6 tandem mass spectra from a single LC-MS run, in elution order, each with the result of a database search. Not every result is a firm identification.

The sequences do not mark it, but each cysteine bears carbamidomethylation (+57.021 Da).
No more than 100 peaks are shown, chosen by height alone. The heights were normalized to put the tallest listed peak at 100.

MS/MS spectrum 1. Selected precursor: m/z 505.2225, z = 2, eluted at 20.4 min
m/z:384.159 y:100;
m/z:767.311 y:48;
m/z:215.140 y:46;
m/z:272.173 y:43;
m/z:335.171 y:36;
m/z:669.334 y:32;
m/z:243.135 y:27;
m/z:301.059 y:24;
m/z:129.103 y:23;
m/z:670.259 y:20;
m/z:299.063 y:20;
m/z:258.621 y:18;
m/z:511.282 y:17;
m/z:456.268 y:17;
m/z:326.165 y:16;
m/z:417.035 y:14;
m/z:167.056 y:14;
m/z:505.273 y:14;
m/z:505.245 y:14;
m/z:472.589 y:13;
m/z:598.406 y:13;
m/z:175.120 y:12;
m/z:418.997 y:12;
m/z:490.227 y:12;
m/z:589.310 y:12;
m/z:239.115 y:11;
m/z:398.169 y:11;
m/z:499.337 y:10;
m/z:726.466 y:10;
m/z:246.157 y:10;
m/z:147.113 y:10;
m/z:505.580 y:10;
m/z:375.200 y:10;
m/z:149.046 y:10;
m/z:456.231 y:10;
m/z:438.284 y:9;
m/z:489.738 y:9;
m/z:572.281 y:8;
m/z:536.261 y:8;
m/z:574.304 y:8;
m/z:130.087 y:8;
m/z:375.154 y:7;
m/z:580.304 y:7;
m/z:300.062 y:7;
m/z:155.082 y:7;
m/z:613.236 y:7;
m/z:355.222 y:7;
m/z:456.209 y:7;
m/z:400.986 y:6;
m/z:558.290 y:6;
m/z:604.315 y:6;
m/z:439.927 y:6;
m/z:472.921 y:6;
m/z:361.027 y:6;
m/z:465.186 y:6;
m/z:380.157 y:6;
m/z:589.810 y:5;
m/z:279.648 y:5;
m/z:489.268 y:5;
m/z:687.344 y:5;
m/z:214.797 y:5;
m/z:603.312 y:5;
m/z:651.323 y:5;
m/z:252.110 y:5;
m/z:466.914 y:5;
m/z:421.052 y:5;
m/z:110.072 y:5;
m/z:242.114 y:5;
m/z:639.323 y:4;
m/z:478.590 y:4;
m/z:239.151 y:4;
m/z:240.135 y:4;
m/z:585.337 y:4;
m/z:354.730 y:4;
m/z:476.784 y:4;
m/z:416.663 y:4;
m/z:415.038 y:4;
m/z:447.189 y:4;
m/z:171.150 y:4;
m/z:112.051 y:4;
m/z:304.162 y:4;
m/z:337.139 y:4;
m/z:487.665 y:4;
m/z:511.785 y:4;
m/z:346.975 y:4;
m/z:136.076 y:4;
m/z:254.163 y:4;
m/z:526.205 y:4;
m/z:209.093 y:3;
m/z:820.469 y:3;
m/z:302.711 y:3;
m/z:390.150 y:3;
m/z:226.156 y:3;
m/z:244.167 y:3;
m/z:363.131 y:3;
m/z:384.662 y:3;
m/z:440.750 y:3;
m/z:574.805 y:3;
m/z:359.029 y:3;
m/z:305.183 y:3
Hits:
- IEPGSSS[Phospho]PR	fairly confident
- IEPGSS[Phospho]SPR	doubtful
Theoretical neutral mass: 1008.4277 Da; Cleavages seen: 6 of 8; Species: Homo sapiens
Peak identities for the first candidate:
175.120 y1
215.140 a2
242.114 internal-PGS
243.135 b2
254.163 y2-H2O
272.173 y2
335.171 y7-H3PO4++
375.154 y7-H2O++
384.159 y7++
384.662 y7++ isotope
456.231 parent-H3PO4++
526.205 y4
572.281 y6-H3PO4
613.236 y5
669.334 y7-H3PO4
670.259 y6
767.311 y7

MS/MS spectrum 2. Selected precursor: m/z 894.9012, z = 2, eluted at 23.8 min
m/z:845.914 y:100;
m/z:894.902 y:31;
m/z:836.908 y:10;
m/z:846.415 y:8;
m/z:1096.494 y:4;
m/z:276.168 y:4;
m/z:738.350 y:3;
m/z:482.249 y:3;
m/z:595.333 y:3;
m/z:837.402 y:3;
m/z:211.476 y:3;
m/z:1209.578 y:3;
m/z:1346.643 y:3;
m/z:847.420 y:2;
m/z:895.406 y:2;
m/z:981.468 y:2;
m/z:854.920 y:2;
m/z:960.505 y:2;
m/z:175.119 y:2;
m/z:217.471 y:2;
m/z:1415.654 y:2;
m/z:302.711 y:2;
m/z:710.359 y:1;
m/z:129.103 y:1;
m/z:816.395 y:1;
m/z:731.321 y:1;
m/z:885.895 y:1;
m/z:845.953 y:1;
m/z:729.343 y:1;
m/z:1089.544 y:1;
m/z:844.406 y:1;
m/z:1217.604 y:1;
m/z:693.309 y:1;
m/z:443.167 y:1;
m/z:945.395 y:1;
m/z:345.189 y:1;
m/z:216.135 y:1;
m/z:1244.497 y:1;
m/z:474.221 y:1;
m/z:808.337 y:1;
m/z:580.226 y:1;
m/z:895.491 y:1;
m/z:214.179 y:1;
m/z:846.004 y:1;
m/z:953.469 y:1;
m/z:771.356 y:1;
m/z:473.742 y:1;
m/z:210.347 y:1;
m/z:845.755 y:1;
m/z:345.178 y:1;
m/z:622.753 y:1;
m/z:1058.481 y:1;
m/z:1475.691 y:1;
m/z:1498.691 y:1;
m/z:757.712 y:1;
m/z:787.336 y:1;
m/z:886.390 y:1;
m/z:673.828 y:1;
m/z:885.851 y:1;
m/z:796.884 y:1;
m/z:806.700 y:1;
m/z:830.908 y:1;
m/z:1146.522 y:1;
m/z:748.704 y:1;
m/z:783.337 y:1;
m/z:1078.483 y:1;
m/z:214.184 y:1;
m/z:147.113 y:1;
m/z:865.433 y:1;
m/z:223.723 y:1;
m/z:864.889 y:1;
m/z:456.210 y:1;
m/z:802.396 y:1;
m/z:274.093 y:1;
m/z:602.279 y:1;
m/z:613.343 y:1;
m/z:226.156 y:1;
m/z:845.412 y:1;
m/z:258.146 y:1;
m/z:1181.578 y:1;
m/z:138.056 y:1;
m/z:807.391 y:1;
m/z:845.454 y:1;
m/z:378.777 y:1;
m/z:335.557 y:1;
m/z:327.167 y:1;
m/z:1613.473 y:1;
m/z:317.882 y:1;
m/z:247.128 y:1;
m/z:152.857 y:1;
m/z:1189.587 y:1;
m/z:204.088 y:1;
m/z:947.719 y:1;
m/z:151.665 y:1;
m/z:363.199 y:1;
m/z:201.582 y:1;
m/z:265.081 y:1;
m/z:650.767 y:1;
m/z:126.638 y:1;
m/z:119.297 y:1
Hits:
- SKEEQELHDIHS[Phospho]TR	fairly confident
Theoretical neutral mass: 1787.7840 Da; Cleavages seen: 12 of 13; Species: Homo sapiens
Peak identities:
175.119 y1
216.135 b2
258.146 internal-KE
276.168 y2
327.167 b3-H2O
345.178 b3
345.189 y3-H3PO4
443.167 y3
456.210 b4-H2O
474.221 b4
482.249 y4-H3PO4
580.226 y4
595.333 y5-H3PO4
602.279 b5
673.828 b11++
693.309 y5
710.359 y6-H3PO4
731.321 b6
738.350 y12-H3PO4++
787.336 y12++
802.396 y13-H3PO4++
808.337 y6
844.406 b7
845.412 b7 isotope
845.914 parent-H3PO4++
846.415 parent-H3PO4++ isotope
885.895 parent-H2O++
886.390 parent-H2O++ isotope
894.902 parent++
895.406 parent++ isotope
945.395 y7
953.469 a8
960.505 y8-H3PO4
981.468 b8
1058.481 y8
1078.483 b9-H2O
1089.544 y9-H3PO4
1096.494 b9
1181.578 a10
1209.578 b10
1217.604 y10-H3PO4
1346.643 b11
1415.654 b12-H3PO4
1475.691 y12-H3PO4

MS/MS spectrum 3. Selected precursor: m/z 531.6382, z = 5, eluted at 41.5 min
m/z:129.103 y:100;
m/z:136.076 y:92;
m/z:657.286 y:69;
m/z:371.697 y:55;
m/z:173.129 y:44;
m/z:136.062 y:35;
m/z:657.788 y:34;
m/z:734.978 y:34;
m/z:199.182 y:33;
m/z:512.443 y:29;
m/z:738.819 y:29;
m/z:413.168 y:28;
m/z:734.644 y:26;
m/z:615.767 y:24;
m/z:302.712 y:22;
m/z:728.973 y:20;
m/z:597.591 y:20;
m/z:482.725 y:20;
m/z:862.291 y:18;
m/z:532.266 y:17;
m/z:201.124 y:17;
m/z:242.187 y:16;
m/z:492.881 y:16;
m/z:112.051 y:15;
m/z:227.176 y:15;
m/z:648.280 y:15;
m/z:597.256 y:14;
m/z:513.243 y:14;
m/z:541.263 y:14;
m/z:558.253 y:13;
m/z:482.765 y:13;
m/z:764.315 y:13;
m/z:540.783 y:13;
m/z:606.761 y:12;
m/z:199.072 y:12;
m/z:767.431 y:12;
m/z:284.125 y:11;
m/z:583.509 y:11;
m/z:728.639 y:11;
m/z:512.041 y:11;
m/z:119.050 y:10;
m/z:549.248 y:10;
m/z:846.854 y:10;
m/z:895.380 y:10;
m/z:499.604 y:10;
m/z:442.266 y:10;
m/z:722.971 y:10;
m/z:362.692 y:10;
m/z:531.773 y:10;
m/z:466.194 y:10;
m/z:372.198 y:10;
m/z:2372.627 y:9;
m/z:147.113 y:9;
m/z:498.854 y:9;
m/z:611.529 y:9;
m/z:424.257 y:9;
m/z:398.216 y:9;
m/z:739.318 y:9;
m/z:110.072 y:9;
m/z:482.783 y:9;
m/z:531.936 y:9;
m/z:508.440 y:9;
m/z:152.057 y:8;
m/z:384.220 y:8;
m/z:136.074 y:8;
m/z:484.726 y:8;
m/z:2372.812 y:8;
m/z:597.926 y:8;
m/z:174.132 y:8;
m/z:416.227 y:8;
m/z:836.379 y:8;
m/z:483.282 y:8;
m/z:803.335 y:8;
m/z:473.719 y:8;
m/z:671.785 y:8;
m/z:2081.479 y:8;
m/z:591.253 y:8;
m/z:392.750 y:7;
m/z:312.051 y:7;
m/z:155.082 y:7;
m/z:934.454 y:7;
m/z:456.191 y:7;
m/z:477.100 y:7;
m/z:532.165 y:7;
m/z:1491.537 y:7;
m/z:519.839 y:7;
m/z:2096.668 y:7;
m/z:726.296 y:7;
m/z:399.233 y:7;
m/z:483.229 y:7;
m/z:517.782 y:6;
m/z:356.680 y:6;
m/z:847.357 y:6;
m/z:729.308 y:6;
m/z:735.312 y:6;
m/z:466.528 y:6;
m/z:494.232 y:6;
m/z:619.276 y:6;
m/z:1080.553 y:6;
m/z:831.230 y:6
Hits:
- LLKPGEEPSEYTDEEDT[Phospho]KDHNK	fairly confident
- LLKPGEEPSEYT[Phospho]DEEDTKDHNK	doubtful
Theoretical neutral mass: 2653.1433 Da; Cleavages seen: 6 of 21; Species: Homo sapiens
Peak identities for the first candidate:
110.072 imm. H
129.103 y1-H2O
136.076 imm. Y
147.113 y1
199.182 a2
227.176 b2
284.125 internal-PGE
362.692 y6-H3PO4++
384.220 b7++
398.216 y3
413.168 internal-PGEE
484.726 y8-H3PO4++
512.041 parent-H3PO4^5
513.243 y4
540.783 b10++
549.248 y9-H3PO4++
597.256 internal-PGEEPS
606.761 y10-H3PO4++
657.286 y11-H3PO4++
657.788 y11-H3PO4++ isotope
738.819 y12-H3PO4++
739.318 y12-H3PO4++ isotope
767.431 b7
803.335 y13-H3PO4++
846.854 y14-H3PO4++
847.357 y14-H3PO4++ isotope
895.380 y15-H3PO4++
1080.553 b10

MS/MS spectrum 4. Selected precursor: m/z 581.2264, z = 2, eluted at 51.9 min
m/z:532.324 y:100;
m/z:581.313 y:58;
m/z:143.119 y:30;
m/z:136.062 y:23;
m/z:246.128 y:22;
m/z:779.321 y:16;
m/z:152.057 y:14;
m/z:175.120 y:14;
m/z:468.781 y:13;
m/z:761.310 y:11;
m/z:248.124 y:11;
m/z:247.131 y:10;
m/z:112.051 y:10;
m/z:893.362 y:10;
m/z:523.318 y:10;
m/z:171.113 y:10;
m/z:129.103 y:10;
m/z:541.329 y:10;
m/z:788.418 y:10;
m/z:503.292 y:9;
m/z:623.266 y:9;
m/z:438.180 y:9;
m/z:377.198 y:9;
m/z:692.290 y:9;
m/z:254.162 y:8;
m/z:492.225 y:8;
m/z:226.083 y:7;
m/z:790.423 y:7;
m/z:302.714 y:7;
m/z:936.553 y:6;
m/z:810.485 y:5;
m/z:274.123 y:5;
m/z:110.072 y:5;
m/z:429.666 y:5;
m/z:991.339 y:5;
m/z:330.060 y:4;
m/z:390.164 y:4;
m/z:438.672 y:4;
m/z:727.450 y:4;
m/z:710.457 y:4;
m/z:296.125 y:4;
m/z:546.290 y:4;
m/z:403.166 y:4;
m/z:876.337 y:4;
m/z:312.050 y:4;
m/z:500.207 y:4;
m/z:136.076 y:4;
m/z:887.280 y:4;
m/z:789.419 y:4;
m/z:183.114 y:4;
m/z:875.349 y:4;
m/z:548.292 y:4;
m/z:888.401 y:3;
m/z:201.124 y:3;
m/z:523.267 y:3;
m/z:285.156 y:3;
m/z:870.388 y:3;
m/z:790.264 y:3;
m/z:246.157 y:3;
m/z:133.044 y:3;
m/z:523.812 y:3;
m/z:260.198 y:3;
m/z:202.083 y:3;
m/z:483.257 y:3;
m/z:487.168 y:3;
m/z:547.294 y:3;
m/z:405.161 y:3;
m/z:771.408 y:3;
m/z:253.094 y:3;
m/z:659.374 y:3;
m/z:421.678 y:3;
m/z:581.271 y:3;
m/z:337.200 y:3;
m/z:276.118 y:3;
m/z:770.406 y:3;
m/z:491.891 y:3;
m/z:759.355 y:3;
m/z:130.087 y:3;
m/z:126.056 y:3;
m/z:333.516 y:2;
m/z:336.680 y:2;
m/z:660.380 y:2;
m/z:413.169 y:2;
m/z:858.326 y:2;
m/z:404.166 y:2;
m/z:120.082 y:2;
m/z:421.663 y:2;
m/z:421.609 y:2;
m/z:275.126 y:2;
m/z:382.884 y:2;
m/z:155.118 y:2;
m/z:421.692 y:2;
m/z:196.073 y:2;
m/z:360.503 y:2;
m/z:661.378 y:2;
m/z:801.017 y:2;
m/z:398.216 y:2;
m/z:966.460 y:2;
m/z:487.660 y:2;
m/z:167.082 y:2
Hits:
- GLNSS[Phospho]MDMAR	confident
Theoretical neutral mass: 1160.4355 Da; Cleavages seen: 8 of 9; Species: Homo sapiens
Peak identities:
143.119 a2
171.113 b2
175.120 y1
246.157 y2
285.156 b3
377.198 y3
390.164 y7-H3PO4++
487.168 y8-H2O++
487.660 y8-NH3++
492.225 y4
623.266 y5
692.290 y6-H3PO4
779.321 y7-H3PO4
790.264 y6
893.362 y8-H3PO4
991.339 y8

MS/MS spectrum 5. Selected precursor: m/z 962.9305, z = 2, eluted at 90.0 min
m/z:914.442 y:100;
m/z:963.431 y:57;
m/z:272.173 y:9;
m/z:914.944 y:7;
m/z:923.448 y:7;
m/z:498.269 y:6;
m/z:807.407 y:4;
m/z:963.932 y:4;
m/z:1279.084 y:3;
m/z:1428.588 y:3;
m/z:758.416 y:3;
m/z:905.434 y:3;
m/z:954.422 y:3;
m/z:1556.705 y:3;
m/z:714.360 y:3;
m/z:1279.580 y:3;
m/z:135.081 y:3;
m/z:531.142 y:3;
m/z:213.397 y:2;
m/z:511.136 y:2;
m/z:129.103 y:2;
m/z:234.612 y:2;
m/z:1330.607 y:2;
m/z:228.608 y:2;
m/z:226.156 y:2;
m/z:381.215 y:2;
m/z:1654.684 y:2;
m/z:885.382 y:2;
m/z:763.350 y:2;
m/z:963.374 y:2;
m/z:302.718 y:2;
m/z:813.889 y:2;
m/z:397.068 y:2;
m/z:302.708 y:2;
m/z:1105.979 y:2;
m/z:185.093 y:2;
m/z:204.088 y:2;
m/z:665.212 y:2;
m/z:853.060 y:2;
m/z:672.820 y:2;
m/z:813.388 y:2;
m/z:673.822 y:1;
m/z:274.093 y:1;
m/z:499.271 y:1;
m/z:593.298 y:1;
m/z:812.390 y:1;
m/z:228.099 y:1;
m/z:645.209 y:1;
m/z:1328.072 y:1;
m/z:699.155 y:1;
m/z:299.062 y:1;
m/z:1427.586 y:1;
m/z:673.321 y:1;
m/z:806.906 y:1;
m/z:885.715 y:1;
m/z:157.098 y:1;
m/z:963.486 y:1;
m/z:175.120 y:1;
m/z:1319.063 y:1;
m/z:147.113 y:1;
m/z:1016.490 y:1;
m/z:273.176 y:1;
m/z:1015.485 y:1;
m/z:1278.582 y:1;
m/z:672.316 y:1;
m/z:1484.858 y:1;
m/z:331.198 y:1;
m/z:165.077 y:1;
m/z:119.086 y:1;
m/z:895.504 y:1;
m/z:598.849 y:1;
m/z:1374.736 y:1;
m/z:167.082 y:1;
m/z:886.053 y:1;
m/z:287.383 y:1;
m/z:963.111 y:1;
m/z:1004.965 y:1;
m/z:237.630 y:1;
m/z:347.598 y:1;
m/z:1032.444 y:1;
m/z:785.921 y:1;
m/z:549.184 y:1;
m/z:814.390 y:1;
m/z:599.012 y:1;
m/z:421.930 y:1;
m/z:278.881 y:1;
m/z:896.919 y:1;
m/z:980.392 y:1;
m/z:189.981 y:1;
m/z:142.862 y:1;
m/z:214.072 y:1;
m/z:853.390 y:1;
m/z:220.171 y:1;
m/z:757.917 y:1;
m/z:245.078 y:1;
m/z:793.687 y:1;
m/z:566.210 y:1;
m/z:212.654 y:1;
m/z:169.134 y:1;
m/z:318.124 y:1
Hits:
- [Acetyl]-AATDLERFS[Phospho]NAEPEPR	leaning
- [Acetyl]-AAT[Phospho]DLERFSNAEPEPR	doubtful
Species: Homo sapiens
Peak identities for the first candidate:
157.098 a2
167.082 b2-H2O
175.120 y1
185.093 b2
272.173 y2
273.176 y2 isotope
498.269 y4
499.271 y4 isotope
812.390 y7
954.422 parent-NH3++
1015.485 b9-H3PO4
1016.490 b9-H3PO4 isotope
1427.586 b12

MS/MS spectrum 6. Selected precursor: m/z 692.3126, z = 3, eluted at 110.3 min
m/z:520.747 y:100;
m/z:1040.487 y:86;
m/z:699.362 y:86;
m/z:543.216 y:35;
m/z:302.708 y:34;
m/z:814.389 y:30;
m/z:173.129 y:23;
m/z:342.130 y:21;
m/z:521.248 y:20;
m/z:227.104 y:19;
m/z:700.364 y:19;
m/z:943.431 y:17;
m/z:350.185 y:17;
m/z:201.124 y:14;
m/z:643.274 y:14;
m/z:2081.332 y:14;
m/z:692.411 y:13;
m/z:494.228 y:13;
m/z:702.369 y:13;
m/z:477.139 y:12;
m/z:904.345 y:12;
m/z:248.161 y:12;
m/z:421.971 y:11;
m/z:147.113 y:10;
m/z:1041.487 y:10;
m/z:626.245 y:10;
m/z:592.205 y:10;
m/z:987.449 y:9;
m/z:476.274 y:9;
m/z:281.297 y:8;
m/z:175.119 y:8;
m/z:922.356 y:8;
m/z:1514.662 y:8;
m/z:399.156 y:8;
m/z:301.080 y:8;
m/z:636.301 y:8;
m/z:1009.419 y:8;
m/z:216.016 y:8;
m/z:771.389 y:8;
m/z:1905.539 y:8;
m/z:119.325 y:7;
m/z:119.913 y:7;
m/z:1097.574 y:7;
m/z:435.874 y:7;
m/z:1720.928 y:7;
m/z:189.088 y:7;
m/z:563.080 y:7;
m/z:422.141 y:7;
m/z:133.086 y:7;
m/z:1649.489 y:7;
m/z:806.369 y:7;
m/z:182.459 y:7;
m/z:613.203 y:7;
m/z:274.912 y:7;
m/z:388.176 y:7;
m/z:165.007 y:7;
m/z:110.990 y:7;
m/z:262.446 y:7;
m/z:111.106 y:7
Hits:
- TSPS[Phospho]PDSLGLPEDPCLGPR	leaning
- TSPSPDS[Phospho]LGLPEDPCLGPR	doubtful
- TS[Phospho]PSPDSLGLPEDPCLGPR	doubtful
Species: Homo sapiens
Peak identities for the first candidate:
173.129 internal-SL-CO
175.119 y1
189.088 b2
201.124 internal-SL
227.104 internal-PE
342.130 internal-PED
350.185 y6++
477.139 internal-PS[Phospho]PD
520.747 y9++
521.248 y9++ isotope
699.362 y6
700.364 y6 isotope
814.389 y7
904.345 b9-H2O
922.356 b9
943.431 y8
987.449 y18++
1040.487 y9
1041.487 y9 isotope

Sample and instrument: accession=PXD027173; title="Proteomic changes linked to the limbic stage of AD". Origin (species): Homo sapiens. The sample: material: brain tissue, perirhinal cortex; clinical group: Alzheimer's disease (Braak stage III-IV); extract: Fe(III)-IMAC phosphopeptide enrichment. Protease for the digest: trypsin. Precursors were fragmented using HCD; instrument: Q Exactive HF.